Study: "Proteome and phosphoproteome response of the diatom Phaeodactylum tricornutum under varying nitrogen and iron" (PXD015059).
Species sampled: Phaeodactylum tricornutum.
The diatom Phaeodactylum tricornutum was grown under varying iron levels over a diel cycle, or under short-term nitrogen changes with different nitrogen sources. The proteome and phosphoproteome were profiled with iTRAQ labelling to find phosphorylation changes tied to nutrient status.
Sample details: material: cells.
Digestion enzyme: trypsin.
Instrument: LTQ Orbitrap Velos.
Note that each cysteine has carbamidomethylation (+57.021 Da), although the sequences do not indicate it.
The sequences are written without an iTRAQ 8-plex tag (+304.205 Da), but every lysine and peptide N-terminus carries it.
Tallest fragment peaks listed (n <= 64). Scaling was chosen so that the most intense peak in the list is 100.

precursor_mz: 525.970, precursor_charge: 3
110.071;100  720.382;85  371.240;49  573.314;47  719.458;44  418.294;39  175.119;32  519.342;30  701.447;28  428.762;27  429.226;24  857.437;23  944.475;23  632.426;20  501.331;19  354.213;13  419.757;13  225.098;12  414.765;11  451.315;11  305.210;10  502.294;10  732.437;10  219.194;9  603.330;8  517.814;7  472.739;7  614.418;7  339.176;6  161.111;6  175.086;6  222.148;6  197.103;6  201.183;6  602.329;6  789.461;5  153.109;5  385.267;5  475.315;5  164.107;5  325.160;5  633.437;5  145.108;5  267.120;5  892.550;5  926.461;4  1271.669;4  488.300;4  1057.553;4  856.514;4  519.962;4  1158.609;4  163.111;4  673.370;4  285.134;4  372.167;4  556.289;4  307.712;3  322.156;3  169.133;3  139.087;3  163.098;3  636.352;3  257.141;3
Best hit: LTLSHFW[Oxidation]PVR
Confidence in the match: 0.90
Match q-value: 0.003; Taxon: Phaeodactylum tricornutum; Neutral mass: 1574.888 Da; Order not fixed by the main ion series: P8-V9
Peak labels: 110.071 is imm H, 175.119 is y1, 197.103 is int. SH-28, 225.098 is int. SH, 257.141 is int. HF-28, 285.134 is int. HF, 305.210 is intact tag, 354.213 is y3-17, 371.240 is y3, 372.167 is int. SHF, 418.294 is b1, 419.757 is b5-18^2, 428.762 is b5^2, 429.226 is y6^2, 472.739 is y7^2, 501.331 is b2-18, 502.294 is b6^2, 519.342 is b2, 519.962 is prec-18^3, 556.289 is y4-17, 573.314 is y4, 603.330 is b7^2, 614.418 is b3-18, 632.426 is b3, 701.447 is b4-18, 719.458 is b4, 720.382 is y5, 856.514 is b5, 857.437 is y6, 926.461 is y7-18, 944.475 is y7, 1057.553 is y8, 1158.609 is y9